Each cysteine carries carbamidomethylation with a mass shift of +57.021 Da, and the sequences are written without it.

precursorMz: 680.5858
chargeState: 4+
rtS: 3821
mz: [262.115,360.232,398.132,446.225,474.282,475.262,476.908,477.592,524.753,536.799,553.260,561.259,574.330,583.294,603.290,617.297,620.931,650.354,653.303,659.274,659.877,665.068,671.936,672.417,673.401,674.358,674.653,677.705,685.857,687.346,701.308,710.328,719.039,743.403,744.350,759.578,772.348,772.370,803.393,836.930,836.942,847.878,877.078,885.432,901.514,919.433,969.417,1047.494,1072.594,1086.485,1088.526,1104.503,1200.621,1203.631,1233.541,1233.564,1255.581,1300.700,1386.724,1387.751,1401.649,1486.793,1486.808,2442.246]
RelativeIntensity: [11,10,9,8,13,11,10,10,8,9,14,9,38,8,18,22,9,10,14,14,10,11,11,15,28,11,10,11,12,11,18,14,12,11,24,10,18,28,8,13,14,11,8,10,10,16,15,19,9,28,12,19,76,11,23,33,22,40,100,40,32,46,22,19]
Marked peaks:
360.23,y3 +GKR
475.26,y4 +N[+0.9840]
574.33,y5 +V
673.40,y6 +V
901.51,y8 +DL
1072.59,y10 +GN
536.80,y10^2+
1300.70,y12 +VE
1486.79,y14 +VS
836.93,y16^2+ +GE
659.27,b6
772.37,b7 +I
919.43,b8 +F
1047.49,b9 +Q
1104.50,b10 +G
1233.56,b11 +E
710.33,b13^2+ +VS
685.86,y13-17^2+
1086.49,b10-18
1401.65,b13-18
Suggested sequence: YDSVHGIFQGEVSVEGNDLVVN[+0.9840]GKR - 0.95
Modifications: deamidation on N22
Elemental formula: C118H183N33O41
Precursor mass error: -4.0 ppm
Protein: Glyceraldehyde-3-phosphate dehydrogenase (gap, A0A3M7L5I1)
Protein positions: 48-72

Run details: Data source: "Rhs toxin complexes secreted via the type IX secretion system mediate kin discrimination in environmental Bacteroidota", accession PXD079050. The sample material stems from Chryseobacterium nematophagum. Conditions of this sample: material: culture supernatant (secreted proteins); time: overnight culture; extract: TCA precipitation. Enzyme used for proteolysis: trypsin. The measurements were made on timsTOF HT.